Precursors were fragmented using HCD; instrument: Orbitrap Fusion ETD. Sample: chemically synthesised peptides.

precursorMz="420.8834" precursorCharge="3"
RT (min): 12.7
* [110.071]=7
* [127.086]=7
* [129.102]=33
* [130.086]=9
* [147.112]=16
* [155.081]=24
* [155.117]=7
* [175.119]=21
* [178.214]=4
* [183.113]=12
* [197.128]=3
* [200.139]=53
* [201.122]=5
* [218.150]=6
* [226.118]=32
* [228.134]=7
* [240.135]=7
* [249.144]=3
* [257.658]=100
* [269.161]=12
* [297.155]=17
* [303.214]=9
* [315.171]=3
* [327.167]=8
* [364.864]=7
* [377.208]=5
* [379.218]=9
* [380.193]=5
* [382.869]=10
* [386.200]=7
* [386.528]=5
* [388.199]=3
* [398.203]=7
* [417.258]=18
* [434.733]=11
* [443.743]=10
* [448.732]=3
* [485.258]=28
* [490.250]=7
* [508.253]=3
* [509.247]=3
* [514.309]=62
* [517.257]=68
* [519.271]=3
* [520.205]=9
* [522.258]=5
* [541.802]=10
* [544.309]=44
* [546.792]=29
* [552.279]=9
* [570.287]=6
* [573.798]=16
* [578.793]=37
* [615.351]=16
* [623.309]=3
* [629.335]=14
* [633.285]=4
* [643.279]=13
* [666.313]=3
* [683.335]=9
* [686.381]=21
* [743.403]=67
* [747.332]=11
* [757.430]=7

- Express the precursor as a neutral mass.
  That works out to 1259.628 Da: (m/z − 1.00728) × 3.

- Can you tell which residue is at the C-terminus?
  Arginine, written R.

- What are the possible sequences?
  NLM(ox)EKDPNKR 99%

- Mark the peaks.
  [(175.119, "y1"), (200.139, "a2"), (228.134, "b2"), (249.144, "y4-NH3 2+"), (257.658, "y4 2+"), (303.214, "y2"), (315.171, "y5 2+"), (379.218, "y6 2+"), (382.869, "y9 3+"), (417.258, "y3"), (434.733, "y7-H2O 2+"), (443.743, "y7 2+"), (485.258, "y8-CH4SO 2+"), (508.253, "y8-H2O 2+"), (514.309, "y4"), (517.257, "y8 2+"), (520.205, "int. M(ox)EKD"), (541.802, "y9-CH4SO 2+"), (573.798, "y9 2+"), (629.335, "y5"), (683.335, "b6-CH4SO"), (747.332, "b6"), (757.430, "y6")]